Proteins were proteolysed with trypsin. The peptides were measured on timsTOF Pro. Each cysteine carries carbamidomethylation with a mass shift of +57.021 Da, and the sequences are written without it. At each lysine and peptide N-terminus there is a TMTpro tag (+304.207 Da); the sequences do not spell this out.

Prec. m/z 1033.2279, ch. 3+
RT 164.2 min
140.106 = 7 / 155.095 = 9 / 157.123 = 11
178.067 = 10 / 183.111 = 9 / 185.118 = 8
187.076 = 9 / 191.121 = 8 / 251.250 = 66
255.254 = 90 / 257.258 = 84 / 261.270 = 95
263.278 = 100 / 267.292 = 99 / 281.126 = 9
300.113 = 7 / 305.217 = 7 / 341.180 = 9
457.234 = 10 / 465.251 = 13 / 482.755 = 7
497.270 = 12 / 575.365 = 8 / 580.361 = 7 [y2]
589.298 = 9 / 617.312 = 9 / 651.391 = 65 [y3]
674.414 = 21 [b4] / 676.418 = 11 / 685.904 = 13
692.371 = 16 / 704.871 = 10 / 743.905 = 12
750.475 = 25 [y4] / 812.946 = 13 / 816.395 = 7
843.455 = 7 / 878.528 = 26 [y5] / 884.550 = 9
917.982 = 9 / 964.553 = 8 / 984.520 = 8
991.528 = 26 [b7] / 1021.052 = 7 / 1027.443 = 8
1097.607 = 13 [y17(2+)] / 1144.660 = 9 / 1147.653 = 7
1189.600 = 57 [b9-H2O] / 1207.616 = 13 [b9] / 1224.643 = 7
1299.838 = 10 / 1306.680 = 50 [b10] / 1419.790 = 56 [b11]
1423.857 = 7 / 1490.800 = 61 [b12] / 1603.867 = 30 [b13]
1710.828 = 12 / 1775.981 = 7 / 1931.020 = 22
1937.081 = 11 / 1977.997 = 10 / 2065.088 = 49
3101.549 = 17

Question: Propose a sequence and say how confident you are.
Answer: GNVVTESSEVIAICQSLQQVAEK
Confidence: very high, 99%

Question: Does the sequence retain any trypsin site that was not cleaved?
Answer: Missed sites: 0.

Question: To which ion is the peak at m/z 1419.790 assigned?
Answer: m/z 1419.790 represents b11, namely the first 11 residues (GNVVTESSEVI), charge 1+.

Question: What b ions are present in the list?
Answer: b4, b7, b9, b10, b11, b12 and b13.

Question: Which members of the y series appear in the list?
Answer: y2, y3, y4, y5 and y17.